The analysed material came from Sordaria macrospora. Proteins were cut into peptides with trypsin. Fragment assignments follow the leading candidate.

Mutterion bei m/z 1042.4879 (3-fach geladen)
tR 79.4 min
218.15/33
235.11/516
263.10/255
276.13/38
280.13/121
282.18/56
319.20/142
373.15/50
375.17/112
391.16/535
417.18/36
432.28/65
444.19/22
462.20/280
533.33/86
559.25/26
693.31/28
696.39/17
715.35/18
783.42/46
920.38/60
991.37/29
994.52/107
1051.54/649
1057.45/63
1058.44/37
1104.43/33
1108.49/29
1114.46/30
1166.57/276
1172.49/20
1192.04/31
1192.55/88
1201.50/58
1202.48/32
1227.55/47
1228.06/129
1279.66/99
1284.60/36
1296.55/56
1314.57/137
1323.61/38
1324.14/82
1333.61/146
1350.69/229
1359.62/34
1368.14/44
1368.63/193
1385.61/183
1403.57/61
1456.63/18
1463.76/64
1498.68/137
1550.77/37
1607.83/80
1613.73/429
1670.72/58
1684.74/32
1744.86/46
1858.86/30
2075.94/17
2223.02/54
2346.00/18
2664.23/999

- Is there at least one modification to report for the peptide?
  Yes. Modification list: carbamidomethylation on C8.

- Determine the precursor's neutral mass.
  3124.442 Da, from (m/z − 1.00728) × 3.

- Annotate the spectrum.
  {"y2 +AK": 218.15, "y3 +T": 319.20, "y4 +I": 432.28, "y5 +T": 533.33, "y6 +Y": 696.39, "y7 +S": 783.42, "y9 +PN": 994.52, "y10 +G": 1051.54, "y11 +D": 1166.57, "y12 +L": 1279.66, "y13 +A": 1350.69, "y14 +I": 1463.76, "y16 +GS": 1607.83, "y17 +H": 1744.86, "y21": 2223.02, "y22(2+) +C(+57.02)": 1192.04, "y23(2+) +A": 1227.55, "y25 +PL": 2664.23, "y26(2+) +A": 1368.14, "b2 +DF": 263.10, "b3 +Q": 391.16, "b4 +A": 462.20, "b5 +P": 559.25, "y25-H2O(2+)": 1323.61, "y25-NH3(2+)": 1324.14, "y26-NH3(2+)": 1359.62, "b3-H2O": 373.15, "b4-H2O": 444.19, "b20-H2O(2+)": 1057.45, "a2": 235.11, "int FQ": 276.13, "int APL": 282.18, "y22(2+) 13C": 1192.55}

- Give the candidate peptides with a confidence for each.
  * DFQAPLAC(+57.02)FSEDHGSIALDGPNSYTITAK [99%]